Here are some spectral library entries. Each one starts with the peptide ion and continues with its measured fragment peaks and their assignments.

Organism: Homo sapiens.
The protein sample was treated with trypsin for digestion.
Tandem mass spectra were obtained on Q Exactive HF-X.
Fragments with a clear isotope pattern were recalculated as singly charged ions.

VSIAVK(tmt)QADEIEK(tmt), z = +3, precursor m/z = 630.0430
[102.055, 6] <immonium E>,[110.072, 23],[120.081, 6],[158.093, 6],[159.113, 10] <a2>,
[173.129, 16],[173.150, 8],[175.120, 17],[185.129, 8],[187.108, 16] <b2>,
[201.124, 9],[215.278, 8],[215.286, 15],[230.171, 100] <cleaved tag>,[272.161, 11] <internal-SIA>,
[282.182, 27] <b3-H2O>,[300.192, 6] <b3>,[371.230, 10] <b4>,[376.277, 40] <y1>,[386.260, 8],
[457.335, 7],[486.325, 6],[505.320, 44] <y2>,[527.323, 12],[528.373, 15] <internal-AVK(tmt)>,
[612.377, 31],[618.404, 22] <y3>,[656.431, 9] <internal-AVK(tmt)Q>,[703.383, 10],[747.446, 13] <y4>,
[759.954, 12],[816.468, 8],[842.496, 10],[852.012, 6],[862.476, 27] <y5>,
[1102.582, 14],[1105.590, 14],[1264.711, 6],[1419.835, 35],[1588.936, 17] <y10>
Estimated confidence: high, 99%

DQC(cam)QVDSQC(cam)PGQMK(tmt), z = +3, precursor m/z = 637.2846
[101.071, 29] <immonium Q>,[110.072, 15],[116.017, 7],[133.043, 59] <immonium C(cam)>,[133.061, 21],
[136.076, 11],[155.082, 14] <internal-PG>,[172.109, 12],[175.120, 17],[178.065, 16],
[198.088, 8],[214.156, 19],[216.099, 15] <a2>,[226.083, 7] <b2-H2O>,[227.067, 9] <b2-NH3>,
[230.171, 58] <cleaved tag>,[244.094, 36] <b2>,[255.146, 10],[272.071, 12],[283.141, 30] <internal-PGQ>,
[289.097, 52] <internal-QC(cam)>,[313.115, 14],[376.277, 79] <y1>,[388.166, 10] <internal-C(cam)QV>,[404.125, 24] <b3>,
[421.151, 7],[441.175, 8],[507.317, 77] <y2>,[532.184, 15] <b4>,[532.290, 7],
[617.366, 11] <y3-H2O>,[618.349, 14] <y3-NH3>,[631.252, 11] <b5>,[635.377, 20] <y3>,[675.372, 14] <y4-NH3>,
[692.398, 45] <y4>,[772.424, 16] <y5-NH3>,[789.451, 100] <y5>,[1710.003, 8],[1867.126, 14]
Estimated confidence: high, 99%